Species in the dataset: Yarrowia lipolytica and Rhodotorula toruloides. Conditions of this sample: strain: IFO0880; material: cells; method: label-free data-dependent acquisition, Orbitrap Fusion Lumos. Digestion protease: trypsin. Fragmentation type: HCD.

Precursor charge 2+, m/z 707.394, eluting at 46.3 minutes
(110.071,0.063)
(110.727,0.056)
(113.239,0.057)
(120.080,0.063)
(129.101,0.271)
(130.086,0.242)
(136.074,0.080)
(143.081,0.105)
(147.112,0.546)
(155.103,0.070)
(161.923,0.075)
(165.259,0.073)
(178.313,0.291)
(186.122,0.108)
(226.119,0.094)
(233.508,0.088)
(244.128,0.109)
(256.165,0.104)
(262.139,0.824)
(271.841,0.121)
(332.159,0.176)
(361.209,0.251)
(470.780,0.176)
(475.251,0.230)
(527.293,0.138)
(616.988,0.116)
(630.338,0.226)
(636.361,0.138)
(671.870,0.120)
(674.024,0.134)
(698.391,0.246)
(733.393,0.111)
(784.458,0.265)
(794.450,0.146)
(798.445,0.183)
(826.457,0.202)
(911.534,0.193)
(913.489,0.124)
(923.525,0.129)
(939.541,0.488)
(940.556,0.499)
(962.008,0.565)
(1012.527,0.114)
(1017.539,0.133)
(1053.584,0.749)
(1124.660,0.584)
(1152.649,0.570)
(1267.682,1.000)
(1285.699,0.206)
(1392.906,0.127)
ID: AALW[Dioxidation]RPVINVDK - 90%
Chemical formula: C64H104N18O18
Monoisotopic mass: 1412.7776 Da
Explained intensity: 71%
Backbone bonds with an ion: 10 of 11
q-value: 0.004
Precursor neutral mass: 1412.773 Da
Order not fixed by the main ion series: P6-V7
Assigned peaks:
(110.071,0.063) "?"
(110.727,0.056) "?"
(113.239,0.057) "?"
(120.080,0.063) "?"
(129.101,0.271) "y1-H2O"
(130.086,0.242) "y1-NH3"
(136.074,0.080) "?"
(143.081,0.105) "b2"
(147.112,0.546) "y1"
(155.103,0.070) "?"
(161.923,0.075) "?"
(165.259,0.073) "?"
(178.313,0.291) "?"
(186.122,0.108) "?"
(226.119,0.094) "?"
(233.508,0.088) "?"
(244.128,0.109) "y2-H2O"
(256.165,0.104) "b3"
(262.139,0.824) "y2"
(271.841,0.121) "?"
(332.159,0.176) "internal-LW[Dioxidation]"
(361.209,0.251) "y3"
(470.780,0.176) "y8 2+"
(475.251,0.230) "y4"
(527.293,0.138) "b9 2+"
(616.988,0.116) "?"
(630.338,0.226) "b5"
(636.361,0.138) "y10 2+"
(671.870,0.120) "y11 2+"
(674.024,0.134) "?"
(698.391,0.246) "parent-H2O 2+"
(733.393,0.111) "?"
(784.458,0.265) "y7"
(794.450,0.146) "?"
(798.445,0.183) "?"
(826.457,0.202) "b7"
(911.534,0.193) "?"
(913.489,0.124) "?"
(923.525,0.129) "y8-NH3"
(939.541,0.488) "b8"
(940.556,0.499) "y8"
(962.008,0.565) "?"
(1012.527,0.114) "?"
(1017.539,0.133) "?"
(1053.584,0.749) "b9"
(1124.660,0.584) "a10"
(1152.649,0.570) "b10"
(1267.682,1.000) "b11"
(1285.699,0.206) "?"
(1392.906,0.127) "?"